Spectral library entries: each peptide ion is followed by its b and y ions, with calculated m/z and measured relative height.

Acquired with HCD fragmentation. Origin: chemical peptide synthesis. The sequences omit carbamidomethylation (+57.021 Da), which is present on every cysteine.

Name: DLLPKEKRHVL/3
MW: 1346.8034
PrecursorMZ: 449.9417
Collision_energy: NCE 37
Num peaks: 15
132.102 4 y1
229.118 33 b2
231.170 4 y2
326.716 3 y5 2+
342.202 1 b3
368.229 5 y3
391.238 1 y6 2+
455.285 27 y7 2+
503.811 100 y8 2+
524.330 8 y4
560.353 16 y9 2+
652.425 26 y5
781.468 51 y6
909.563 27 y7
1006.616 6 y8

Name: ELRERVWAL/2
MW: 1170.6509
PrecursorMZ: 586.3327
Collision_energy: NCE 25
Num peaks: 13
132.102 4 y1
203.139 5 y2
342.693 2 b5 2+
389.218 2 y3
392.227 2 b6 2+
399.235 3 b3
465.269 6 y7 2+
485.267 4 b7 2+
520.785 10 b8 2+
521.811 100 y8 2+
528.278 5 b4
644.388 5 y5
773.430 4 y6

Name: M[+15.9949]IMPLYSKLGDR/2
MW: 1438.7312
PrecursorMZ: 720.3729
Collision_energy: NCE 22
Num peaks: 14
175.119 12 y1
261.127 37 b2
347.167 3 y3
392.167 65 b3
524.793 21 y9 2+
590.313 34 y10 2+
602.304 5 b5
675.378 11 y6
765.367 5 b6
838.442 9 y7
1048.579 100 y9
1093.578 4 b9
1179.619 17 y10
1265.627 9 b11

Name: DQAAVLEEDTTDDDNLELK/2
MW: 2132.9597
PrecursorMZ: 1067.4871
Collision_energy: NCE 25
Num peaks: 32
147.113 5 y1
244.093 25 b2
260.197 16 y2
315.130 54 b3
386.167 92 b4
389.239 16 y3
485.235 77 b5
502.324 5 y4
598.320 34 b6
616.366 10 y5
727.362 23 b7
731.393 9 y6
825.373 5 y14 2+
846.420 11 y7
856.405 12 b8
874.907 6 y15 2+
910.426 4 y16 2+
945.944 4 y17 2+
961.447 21 y8
971.432 5 b9
1062.495 25 y9
1072.479 7 b10
1163.543 25 y10
1278.570 47 y11
1407.612 62 y12
1536.655 79 y13
1649.739 100 y14
1745.735 4 b16
1748.807 30 y15
1819.844 12 y16
1874.777 2 b17
1890.881 2 y17

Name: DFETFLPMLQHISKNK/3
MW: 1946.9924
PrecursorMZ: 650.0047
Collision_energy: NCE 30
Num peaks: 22
147.113 7 y1
261.156 10 y2
263.103 35 b2
363.716 1 y6 2+
389.251 1 y3
392.145 12 b3
476.283 6 y4
484.288 2 y8 2+
493.193 6 b4
549.808 3 y9 2+
598.334 100 y10 2+
640.261 1 b5
654.876 32 y11 2+
726.426 5 y6
728.411 21 y12 2+
753.345 1 b6
778.935 34 y13 2+
843.456 27 y14 2+
854.484 3 y7
967.568 3 y8
1098.609 2 y9
1195.662 18 y10

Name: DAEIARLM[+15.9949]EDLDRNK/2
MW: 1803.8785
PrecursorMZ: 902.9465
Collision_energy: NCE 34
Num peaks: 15
147.113 47 y1
187.071 56 b2
261.156 20 y2
316.114 100 b3
385.214 8 b7 2+
417.257 75 y3
429.198 22 b4
500.235 15 b5
532.284 8 y4
645.368 64 y5
656.336 23 b6
760.395 10 y6
769.420 7 b7
845.433 8 y14 2+
889.437 10 y7

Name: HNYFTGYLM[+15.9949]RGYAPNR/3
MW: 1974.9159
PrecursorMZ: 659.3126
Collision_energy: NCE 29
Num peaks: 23
175.119 12 y1
208.090 1 b3 2+
252.109 74 b2
386.215 7 y3
415.172 13 b3
417.222 2 y7 2+
457.252 4 y4
547.282 2 y9 2+
562.241 5 b4
628.814 2 y10 2+
657.325 13 y11 2+
663.289 2 b5
677.337 9 y6
707.848 20 y12 2+
720.310 3 b6
760.343 3 b12 2+
781.383 44 y13 2+
795.862 5 b13 2+
862.914 85 y14 2+
883.373 3 b7
901.409 4 b15 2+
919.936 100 y15 2+
996.457 2 b8

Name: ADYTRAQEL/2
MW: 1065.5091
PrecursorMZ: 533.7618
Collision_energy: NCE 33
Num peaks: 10
132.102 55 y1
187.071 46 b2
607.283 16 b5
616.341 19 y5
678.321 15 b6
717.389 61 y6
806.379 61 b7
880.452 100 y7
935.422 38 b8
995.479 39 y8

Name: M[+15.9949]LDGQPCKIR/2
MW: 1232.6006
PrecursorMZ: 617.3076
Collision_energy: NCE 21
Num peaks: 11
175.119 22 y1
261.127 42 b2
376.154 48 b3
429.734 23 y7 2+
433.175 11 b4
487.248 37 y8 2+
561.234 44 b5
673.381 100 y5
858.461 78 y7
973.488 53 y8
1059.496 16 b9

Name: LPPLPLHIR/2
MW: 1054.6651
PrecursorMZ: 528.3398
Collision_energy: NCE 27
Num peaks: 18
175.119 1 y1
211.144 24 b2
288.203 1 y2
308.197 5 b3
318.203 3 y5 2+
374.745 1 y6 2+
421.281 4 b4
423.271 9 y7 2+
425.262 1 y3
471.798 100 y8 2+
518.334 1 b5
538.346 1 y4
635.399 20 y5
748.483 2 y6
768.477 1 b7
845.536 78 y7
881.561 1 b8
942.588 2 y8

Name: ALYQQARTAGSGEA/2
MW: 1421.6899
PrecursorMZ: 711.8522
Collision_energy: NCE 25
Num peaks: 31
185.128 49 b2
219.098 21 y2
276.119 32 y3
348.192 39 b3
363.151 17 y4
420.173 52 y5
466.751 4 b8 2+
476.250 25 b4
491.210 24 y6
502.270 8 b9 2+
530.780 11 b10 2+
538.260 22 y11 2+
574.296 16 b11 2+
592.257 22 y7
602.807 19 b12 2+
604.309 27 b5
619.792 88 y12 2+
667.328 87 b13 2+
675.346 18 b6
676.334 14 y13 2+
748.358 58 y8
819.396 100 y9
831.447 34 b7
932.495 27 b8
947.454 98 y10
1003.532 92 b9
1060.553 51 b10
1075.513 67 y11
1147.585 39 b11
1204.607 32 b12
1238.576 42 y12